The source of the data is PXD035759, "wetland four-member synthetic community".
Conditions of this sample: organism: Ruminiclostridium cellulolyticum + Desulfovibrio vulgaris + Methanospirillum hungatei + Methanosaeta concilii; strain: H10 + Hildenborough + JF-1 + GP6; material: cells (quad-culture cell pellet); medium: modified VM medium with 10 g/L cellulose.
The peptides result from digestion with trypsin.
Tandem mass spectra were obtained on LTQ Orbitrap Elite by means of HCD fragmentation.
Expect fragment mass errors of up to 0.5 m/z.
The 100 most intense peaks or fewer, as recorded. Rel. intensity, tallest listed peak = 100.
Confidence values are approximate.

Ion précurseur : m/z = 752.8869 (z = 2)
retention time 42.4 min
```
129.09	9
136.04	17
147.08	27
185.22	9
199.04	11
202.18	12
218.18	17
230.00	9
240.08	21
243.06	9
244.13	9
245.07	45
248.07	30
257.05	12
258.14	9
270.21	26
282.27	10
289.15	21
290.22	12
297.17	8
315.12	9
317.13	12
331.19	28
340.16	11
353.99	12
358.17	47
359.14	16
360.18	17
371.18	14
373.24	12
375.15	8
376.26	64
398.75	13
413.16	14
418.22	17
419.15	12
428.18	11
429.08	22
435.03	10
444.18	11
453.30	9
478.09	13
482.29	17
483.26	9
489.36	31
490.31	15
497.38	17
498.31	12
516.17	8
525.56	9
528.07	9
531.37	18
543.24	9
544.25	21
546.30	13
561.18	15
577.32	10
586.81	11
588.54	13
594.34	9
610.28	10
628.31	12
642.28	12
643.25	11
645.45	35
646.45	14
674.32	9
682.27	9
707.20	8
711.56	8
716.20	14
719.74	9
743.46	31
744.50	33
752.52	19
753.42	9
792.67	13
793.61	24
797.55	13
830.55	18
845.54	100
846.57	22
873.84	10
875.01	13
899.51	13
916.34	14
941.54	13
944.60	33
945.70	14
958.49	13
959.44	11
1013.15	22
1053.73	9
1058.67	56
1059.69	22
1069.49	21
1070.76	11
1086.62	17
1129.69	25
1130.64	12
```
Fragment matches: 147.08 = y1 +K; 218.18 = y2 +A; 331.19 = y3 +L; 531.37 = y5 +SL; 645.45 = y6 +N; 744.50 = y7 +V; 845.54 = y8 +T; 944.60 = y9 +V; 1058.67 = y10 +N; 1129.69 = y11 +A; 245.07 = b2 +ED; 376.26 = b3 +M; 561.18 = b5 +AN; 129.09 = y1-H2O; 358.17 = b3-H2O; 429.08 = b4-H2O; 543.24 = b5-H2O; 544.25 = b5-NH3; 642.28 = b6-H2O; 359.14 = b3-H2O 13C; 646.45 = y6 13C; 846.57 = y8 13C; 945.70 = y9 13C; 1059.69 = y10 13C; 1130.64 = y11 13C
ID: EDMANVTVNSLLAK
Match probability: 99%
Alternative assignments: nothing close
Calculated monoisotopic mass: 1503.7603 Da
Matched intensity: 42%
Cleavages seen: 11 of 13
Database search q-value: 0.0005
Protein match: YbbR family protein (Ccel_1202, B8I0I4)
Residues: 349-362
Precursor neutral mass: 1503.759 Da